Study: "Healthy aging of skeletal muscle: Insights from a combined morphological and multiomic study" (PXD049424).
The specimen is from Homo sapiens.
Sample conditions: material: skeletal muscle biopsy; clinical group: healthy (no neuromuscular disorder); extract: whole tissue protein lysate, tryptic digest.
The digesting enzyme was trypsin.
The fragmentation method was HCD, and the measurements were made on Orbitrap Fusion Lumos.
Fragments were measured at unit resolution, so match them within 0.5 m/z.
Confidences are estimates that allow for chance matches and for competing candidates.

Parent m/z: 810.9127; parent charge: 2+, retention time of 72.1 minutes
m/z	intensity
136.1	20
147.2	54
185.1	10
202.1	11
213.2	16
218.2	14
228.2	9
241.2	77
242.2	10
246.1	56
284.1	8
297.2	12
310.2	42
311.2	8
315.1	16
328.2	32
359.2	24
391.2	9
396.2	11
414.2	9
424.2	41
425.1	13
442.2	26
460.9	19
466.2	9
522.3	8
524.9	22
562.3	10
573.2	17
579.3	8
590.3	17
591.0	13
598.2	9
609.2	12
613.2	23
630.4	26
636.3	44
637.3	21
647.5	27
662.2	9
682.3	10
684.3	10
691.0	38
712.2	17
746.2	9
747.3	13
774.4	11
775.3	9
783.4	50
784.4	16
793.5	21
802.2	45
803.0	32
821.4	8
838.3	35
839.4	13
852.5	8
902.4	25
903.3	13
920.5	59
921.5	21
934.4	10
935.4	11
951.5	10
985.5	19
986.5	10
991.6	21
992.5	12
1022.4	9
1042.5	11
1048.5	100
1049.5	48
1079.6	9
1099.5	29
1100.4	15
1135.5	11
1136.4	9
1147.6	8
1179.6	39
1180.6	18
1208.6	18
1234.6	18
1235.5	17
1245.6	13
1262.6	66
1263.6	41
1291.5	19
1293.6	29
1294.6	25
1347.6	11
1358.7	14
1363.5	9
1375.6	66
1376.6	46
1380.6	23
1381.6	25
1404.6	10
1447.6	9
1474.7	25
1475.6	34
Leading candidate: [+27.9949]-VLSNMGAHFGGYLVK - 80%
Observed mass: 1619.811 Da
Peak labels:
imm Y	136.1
y1	147.2
a2	213.2
y2-18	228.2
b2	241.2
y2	246.1
b3-18	310.2
b3	328.2
y3	359.2
a4	414.2
b4-18	424.2
b4	442.2
y8^2	460.9
y4	522.3
y10^2	524.9
y5-17	562.3
b5	573.2
y5	579.3
y11^2	590.3
b6-17	613.2
b6	630.4
y6	636.3
y6 iso1	637.3
y12^2	647.5
b7-17	684.3
y13^2	691.0
y14^2	747.3
y7	783.4
y7 iso1	784.4
precursor-18^2	802.2
b8-17	821.4
b8	838.3
b8 iso1	839.4
y8	920.5
y8 iso1	921.5
b9	985.5
b9 iso1	986.5
y9	991.6
y9 iso1	992.5
b10	1042.5
y10	1048.5
y10 iso1	1049.5
b11	1099.5
b11 iso1	1100.4
y11	1179.6
y11 iso1	1180.6
a12	1234.6
b12-17	1245.6
b12	1262.6
b12 iso1	1263.6
y12	1293.6
y12 iso1	1294.6
b13	1375.6
b13 iso1	1376.6
y13	1380.6
y13 iso1	1381.6
b14	1474.7